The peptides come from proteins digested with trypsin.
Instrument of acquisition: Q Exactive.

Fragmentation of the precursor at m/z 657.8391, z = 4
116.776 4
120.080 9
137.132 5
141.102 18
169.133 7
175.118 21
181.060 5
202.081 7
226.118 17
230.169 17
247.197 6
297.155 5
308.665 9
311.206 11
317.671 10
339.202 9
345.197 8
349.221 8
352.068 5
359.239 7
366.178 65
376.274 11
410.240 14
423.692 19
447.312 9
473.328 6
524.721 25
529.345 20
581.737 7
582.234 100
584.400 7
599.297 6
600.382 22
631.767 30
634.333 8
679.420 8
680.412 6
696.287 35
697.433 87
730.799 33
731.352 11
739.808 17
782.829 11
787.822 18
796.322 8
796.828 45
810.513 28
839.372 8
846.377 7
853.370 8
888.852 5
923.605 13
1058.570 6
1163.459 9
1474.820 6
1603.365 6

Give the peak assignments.
y1 175.118; y3 359.239; y5 529.345; y6 600.382; y7 697.433; y7 2+ 349.221; y8 810.513; y9 923.605; b1 345.197; b3 2+ 308.665; b4 731.352; b4 2+ 366.178; b5 846.377; b5 2+ 423.692; b7 2+ 524.721; b8 1163.459; b8 2+ 582.234; b9 2+ 631.767; b10 2+ 696.287; b11 2+ 739.808; b12 2+ 796.828; b13 2+ 853.370; y7-NH3 680.412; b3-NH3 599.297; b11-H2O 2+ 730.799; b12-H2O 2+ 787.822; int. SN 202.081; int. PAG 226.118; int. LPAG 339.202; int. PAGIA 410.240; intact tag 230.169

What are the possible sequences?
[TMT6plex]-DRDN[Deamidated]DSDDVESNLLLPAGIALR
Estimated confidence: confident, 99%
Alternatives: none close

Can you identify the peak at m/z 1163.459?
Ion: b8. m/z: 1163.459. Corresponds to the first 8 residues (DRDNDSDD), charge 1+.

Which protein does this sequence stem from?
Myoferlin (MYOF, Q9NZM1), residues 335 to 356.